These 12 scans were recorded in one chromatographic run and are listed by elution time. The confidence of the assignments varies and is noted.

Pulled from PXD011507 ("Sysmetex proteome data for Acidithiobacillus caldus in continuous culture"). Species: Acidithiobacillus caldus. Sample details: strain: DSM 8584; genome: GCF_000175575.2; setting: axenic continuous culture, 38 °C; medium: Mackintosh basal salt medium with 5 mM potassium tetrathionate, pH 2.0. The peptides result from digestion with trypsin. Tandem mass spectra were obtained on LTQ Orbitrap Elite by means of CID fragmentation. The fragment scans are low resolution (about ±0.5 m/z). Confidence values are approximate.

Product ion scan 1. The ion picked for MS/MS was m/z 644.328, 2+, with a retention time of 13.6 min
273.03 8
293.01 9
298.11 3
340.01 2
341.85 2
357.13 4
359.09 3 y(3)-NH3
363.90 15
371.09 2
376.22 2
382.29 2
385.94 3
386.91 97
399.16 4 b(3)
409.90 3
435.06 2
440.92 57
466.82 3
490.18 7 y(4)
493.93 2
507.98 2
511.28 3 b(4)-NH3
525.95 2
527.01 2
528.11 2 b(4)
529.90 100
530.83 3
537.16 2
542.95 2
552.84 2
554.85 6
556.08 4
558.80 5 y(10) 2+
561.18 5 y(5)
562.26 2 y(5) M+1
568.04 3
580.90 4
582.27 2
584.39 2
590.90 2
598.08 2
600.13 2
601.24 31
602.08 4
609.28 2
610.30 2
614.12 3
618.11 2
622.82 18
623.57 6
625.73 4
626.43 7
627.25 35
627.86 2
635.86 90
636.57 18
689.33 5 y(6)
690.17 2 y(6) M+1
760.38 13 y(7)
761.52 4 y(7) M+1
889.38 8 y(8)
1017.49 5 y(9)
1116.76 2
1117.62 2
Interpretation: [Carbamyl]-KVQEAQANNSR (confidence 90%)
PTMs: carbamylation on the N-terminus; Explained intensity: 10%; Neutral mass: 1286.641 Da

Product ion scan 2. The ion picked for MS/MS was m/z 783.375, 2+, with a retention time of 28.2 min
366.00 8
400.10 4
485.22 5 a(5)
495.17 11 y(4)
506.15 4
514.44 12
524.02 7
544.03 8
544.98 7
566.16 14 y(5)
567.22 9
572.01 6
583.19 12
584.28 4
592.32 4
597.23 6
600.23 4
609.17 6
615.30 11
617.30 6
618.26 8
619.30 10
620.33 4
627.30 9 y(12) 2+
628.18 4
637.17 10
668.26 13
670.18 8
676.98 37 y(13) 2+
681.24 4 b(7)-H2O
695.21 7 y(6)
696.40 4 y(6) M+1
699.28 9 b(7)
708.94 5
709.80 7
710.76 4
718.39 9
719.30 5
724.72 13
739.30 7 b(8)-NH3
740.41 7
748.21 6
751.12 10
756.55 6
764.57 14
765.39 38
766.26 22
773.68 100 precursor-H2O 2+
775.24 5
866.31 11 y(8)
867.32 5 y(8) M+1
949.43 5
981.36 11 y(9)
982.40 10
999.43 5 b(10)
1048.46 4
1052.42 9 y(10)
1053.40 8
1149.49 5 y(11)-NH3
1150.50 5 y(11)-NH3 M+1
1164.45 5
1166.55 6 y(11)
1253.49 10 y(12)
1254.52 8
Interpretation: LVVSNADGNEASNM[Oxidation]K at M+1 (confidence 99%)
PTMs: oxidation on M14; Explained intensity: 43%; Neutral mass: 1564.735 Da (M+1 peak)

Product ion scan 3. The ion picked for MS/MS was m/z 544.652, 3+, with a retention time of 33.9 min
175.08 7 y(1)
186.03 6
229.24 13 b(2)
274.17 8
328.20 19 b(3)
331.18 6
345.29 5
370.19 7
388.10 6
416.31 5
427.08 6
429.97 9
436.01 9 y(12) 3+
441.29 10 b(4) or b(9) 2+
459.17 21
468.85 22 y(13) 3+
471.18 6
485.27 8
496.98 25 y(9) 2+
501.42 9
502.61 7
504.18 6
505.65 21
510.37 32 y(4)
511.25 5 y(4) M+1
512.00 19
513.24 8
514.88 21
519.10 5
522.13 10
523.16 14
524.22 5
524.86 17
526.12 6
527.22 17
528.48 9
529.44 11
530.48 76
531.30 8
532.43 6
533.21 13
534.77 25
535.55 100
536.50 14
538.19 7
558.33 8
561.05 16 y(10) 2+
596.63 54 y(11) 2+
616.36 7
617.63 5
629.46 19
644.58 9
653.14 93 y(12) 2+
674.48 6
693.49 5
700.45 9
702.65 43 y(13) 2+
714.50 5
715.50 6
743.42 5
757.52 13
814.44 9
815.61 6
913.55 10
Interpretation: [Carbamyl]-GQVLAKPGSIKPHTR (confidence 80%)
Neutral mass: 1630.934 Da

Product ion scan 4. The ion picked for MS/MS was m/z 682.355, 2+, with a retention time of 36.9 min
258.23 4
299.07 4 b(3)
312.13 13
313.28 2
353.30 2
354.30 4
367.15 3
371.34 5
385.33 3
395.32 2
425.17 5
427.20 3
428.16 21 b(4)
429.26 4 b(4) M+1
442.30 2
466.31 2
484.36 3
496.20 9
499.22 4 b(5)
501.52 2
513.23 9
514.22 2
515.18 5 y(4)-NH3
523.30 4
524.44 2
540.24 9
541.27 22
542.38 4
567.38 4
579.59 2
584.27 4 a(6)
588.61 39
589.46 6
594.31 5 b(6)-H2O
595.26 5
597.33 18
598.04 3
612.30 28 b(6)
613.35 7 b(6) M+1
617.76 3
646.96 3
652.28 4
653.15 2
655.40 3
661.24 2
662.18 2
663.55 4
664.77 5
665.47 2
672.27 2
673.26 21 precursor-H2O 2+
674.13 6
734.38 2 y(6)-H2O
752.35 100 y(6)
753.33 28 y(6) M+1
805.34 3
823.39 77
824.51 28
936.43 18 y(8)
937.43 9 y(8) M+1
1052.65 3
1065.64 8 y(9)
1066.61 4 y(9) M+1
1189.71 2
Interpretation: [Carbamyl]-ALAEALYGNRDK (confidence 25%); [Carbamyl]-ALAELAYGNRDK (confidence 5%)
Neutral mass: 1362.695 Da

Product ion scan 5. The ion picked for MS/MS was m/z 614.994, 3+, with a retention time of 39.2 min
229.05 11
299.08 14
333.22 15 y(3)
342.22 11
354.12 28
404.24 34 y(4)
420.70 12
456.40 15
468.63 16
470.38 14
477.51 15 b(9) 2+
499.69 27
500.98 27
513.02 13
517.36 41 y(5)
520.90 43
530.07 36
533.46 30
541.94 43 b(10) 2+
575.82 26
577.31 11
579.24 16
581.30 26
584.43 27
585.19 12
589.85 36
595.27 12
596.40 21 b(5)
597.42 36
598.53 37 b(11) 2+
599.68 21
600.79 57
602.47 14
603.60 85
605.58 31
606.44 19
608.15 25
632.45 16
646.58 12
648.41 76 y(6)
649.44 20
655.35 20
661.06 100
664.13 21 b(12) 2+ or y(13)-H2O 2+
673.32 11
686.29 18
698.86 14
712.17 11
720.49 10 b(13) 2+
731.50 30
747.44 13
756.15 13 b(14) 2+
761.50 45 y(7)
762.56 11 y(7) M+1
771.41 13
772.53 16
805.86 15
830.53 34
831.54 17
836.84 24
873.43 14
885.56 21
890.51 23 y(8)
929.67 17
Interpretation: [Carbamyl]-KGRNPATGQEIMIAASR (confidence 75%)
Neutral mass: 1841.960 Da

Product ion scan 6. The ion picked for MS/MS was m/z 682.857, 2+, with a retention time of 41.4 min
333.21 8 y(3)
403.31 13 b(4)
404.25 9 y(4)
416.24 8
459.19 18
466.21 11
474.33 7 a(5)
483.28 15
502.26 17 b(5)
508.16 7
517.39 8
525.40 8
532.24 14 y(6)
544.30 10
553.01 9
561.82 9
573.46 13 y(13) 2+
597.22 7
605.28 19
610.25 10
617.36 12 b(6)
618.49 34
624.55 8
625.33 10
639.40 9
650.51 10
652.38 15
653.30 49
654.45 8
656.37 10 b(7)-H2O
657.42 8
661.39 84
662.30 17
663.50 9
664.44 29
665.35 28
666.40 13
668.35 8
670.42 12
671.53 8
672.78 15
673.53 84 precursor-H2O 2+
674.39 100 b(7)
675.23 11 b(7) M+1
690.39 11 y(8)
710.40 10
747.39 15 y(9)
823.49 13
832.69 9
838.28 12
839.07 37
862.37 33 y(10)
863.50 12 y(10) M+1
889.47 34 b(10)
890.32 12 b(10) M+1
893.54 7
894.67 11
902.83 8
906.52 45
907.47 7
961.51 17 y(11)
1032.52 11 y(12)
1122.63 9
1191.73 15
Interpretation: AFLAVDGGTGAASAR at M+1 (confidence 99%)
PTMs: none; Explained intensity: 39%; Neutral mass: 1363.699 Da (M+1 peak)

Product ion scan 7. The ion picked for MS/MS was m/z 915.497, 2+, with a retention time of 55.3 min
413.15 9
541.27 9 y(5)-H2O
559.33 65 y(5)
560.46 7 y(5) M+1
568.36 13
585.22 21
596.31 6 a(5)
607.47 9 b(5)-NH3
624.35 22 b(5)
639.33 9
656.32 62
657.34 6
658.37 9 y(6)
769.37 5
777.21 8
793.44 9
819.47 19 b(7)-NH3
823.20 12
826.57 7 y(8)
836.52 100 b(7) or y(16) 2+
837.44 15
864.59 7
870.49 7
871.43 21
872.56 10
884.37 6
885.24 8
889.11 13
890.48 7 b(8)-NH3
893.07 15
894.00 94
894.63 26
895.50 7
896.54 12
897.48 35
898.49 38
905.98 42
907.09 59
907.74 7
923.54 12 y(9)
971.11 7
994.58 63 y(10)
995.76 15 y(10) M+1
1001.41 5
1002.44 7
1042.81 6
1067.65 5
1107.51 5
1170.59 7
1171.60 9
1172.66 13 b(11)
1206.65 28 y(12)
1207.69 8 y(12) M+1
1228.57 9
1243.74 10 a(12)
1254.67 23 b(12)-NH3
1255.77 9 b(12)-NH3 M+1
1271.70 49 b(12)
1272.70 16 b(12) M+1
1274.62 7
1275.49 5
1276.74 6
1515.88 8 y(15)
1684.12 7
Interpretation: [Carbamyl]-DRPLVPDAPPAVPSLDK (confidence 65%)
Neutral mass: 1828.979 Da

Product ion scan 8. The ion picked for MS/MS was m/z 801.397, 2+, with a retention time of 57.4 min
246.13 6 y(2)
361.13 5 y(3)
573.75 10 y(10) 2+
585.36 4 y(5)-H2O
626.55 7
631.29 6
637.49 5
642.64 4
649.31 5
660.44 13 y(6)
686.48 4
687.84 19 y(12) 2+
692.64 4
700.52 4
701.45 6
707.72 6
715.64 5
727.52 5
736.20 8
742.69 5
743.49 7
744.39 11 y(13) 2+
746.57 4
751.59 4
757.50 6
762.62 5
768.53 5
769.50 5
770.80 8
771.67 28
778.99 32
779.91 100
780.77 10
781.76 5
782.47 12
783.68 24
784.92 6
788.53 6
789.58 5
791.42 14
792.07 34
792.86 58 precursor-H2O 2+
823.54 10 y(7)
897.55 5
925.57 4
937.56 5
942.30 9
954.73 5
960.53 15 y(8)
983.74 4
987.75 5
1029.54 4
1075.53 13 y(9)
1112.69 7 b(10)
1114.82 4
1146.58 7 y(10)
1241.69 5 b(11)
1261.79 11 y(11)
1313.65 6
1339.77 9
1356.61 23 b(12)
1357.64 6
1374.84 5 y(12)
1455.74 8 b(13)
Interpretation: [Carbamyl]-AILDADHYGLEDVK (confidence 85%)
PTMs: carbamylation on the N-terminus; Explained intensity: 33%; Neutral mass: 1600.779 Da

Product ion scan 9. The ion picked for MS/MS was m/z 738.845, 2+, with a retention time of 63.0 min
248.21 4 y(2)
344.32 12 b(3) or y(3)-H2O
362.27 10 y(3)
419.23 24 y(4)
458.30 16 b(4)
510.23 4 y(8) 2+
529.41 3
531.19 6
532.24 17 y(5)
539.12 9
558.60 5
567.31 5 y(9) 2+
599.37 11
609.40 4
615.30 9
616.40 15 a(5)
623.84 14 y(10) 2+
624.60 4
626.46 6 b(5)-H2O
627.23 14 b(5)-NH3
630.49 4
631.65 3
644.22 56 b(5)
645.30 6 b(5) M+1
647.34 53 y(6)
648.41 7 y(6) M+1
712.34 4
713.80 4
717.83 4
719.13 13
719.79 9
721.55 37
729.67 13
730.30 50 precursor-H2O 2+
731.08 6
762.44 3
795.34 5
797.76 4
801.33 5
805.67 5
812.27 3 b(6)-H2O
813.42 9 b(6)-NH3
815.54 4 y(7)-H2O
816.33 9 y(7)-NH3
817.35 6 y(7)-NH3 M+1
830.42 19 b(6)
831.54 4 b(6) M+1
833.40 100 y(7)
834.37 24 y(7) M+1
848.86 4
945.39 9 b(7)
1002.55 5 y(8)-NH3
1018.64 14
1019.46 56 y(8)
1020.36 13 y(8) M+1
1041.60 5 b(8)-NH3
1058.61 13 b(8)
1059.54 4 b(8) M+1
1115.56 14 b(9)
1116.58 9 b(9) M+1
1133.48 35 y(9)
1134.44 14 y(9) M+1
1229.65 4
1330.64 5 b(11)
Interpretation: DDINWWDLGNTK (confidence 99%)
PTMs: none; Explained intensity: 78%; Neutral mass: 1475.675 Da

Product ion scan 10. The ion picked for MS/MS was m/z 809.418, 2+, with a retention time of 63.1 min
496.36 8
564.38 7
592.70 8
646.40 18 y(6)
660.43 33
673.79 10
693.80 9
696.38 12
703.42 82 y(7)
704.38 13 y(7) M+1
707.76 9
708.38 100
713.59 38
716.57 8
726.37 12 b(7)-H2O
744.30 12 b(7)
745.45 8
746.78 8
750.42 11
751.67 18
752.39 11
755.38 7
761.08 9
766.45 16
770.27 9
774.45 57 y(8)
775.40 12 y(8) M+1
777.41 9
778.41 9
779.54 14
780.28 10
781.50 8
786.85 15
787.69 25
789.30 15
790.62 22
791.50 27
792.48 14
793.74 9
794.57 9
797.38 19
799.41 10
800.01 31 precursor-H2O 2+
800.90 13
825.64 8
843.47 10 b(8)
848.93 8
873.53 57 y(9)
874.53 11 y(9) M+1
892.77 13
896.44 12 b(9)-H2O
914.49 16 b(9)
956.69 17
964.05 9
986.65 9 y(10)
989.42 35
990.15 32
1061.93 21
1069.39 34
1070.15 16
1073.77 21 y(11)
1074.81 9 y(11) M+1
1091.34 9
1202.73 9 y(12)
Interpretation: EDGLESIVAGPMGLTK at M+1 (confidence 90%)
PTMs: none; Explained intensity: 34%; Neutral mass: 1616.821 Da (M+1 peak)

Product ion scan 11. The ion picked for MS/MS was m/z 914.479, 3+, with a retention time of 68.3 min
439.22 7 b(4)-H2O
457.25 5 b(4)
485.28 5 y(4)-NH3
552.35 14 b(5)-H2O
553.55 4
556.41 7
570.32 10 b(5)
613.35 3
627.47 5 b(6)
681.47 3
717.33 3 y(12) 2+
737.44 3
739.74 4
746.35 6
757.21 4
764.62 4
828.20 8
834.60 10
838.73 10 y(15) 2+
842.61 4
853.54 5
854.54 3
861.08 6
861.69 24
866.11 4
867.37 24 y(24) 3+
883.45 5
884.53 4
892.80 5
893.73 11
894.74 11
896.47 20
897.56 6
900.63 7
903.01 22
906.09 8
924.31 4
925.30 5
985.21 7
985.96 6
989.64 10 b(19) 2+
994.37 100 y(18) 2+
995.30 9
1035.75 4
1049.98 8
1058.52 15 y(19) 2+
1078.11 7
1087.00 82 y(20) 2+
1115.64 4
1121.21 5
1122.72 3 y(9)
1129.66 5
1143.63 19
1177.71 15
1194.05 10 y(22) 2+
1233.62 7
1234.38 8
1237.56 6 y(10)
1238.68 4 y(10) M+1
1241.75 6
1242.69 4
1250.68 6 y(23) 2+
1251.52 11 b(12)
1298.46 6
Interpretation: [Carbamyl]-VVNTLGQPVDGKGPVDTQEFDILEK (confidence 85%)
PTMs: carbamylation on the N-terminus; Explained intensity: 50%; Neutral mass: 2740.415 Da

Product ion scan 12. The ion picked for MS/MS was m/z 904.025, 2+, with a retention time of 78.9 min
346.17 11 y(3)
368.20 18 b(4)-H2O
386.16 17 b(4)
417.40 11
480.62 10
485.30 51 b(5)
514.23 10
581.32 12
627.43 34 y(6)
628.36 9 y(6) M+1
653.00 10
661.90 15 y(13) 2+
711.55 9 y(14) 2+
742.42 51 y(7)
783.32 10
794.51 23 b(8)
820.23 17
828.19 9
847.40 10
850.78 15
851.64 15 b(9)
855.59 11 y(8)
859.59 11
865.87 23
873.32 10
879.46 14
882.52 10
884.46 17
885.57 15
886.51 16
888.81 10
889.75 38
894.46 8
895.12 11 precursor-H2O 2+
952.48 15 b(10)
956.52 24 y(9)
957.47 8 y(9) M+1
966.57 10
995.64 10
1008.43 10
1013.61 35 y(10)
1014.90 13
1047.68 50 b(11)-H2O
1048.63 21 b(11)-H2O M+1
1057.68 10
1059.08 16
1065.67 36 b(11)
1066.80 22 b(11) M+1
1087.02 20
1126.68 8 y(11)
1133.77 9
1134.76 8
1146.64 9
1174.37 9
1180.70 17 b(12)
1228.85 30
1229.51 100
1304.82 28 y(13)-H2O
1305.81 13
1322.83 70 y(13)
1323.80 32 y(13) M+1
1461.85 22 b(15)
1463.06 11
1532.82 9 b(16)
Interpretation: [Carbamyl]-AASLVPVLGTLDPALAQK (confidence 90%)
PTMs: carbamylation on the N-terminus; Explained intensity: 54%; Neutral mass: 1806.035 Da